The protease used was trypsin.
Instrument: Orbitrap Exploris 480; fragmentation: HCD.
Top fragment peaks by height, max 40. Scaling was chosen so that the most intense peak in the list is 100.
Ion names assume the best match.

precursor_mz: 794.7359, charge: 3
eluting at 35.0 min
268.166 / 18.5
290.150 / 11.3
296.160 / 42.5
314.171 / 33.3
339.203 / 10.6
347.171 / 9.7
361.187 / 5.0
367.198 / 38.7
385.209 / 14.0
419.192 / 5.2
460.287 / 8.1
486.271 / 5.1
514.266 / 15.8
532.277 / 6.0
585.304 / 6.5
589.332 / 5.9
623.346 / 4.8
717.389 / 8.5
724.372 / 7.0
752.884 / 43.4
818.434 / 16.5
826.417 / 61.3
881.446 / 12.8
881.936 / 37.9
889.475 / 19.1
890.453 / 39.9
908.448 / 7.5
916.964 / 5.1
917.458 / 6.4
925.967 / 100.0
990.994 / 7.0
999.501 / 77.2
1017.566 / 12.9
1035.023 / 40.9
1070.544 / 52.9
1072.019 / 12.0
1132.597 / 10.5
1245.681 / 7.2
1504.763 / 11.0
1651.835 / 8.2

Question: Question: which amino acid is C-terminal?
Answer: Arginine, written R.

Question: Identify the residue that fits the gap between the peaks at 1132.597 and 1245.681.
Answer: The residue matching the gap of 113.084 is leucine or isoleucine (L/I), residue mass 113.084.

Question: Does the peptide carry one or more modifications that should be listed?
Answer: No modifications to list.

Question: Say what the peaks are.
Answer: internal-AAF (290.150) | b(3)-18 (296.160) | b(3) (314.171) | internal-FAQ (347.171) | internal-AAFA (361.187) | b(4)-18 (367.198) | b(4) (385.209) | y(4) (460.287) | b(5)-18 (514.266) | b(5) (532.277) | b(6)-18 (585.304) | y(5) (589.332) | y(11)^2 (623.346) | y(6) (717.389) | y(13)^2 (724.372) | y(14)^2 (752.884) | y(7) (818.434) | y(15)^2 (826.417) | y(16)-18^2 (881.446) | y(16)-17^2 (881.936) | y(8) (889.475) | y(16)^2 (890.453) | y(17)-18^2 (916.964) | b(9)-18 (917.458) | y(17)^2 (925.967) | y(18)-17^2 (990.994) | y(18)^2 (999.501) | y(9) (1017.566) | y(19)^2 (1035.023) | y(20)^2 (1070.544) | y(10) (1132.597) | y(11) (1245.681) | y(14) (1504.763) | y(15) (1651.835)

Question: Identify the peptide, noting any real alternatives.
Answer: ELAAFAQFGSDLDKATQETLAR
Est. probability: 99%

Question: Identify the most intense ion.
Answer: The peak at m/z 925.967 comes from y(17)^2, that is, the last 17 residues (AQFGSDLDKATQETLAR), charge 2+.

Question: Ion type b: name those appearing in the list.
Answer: b3, b4 and b5.

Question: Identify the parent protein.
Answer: ATP synthase subunit alpha (atpA, Q07405), residues 391 to 412.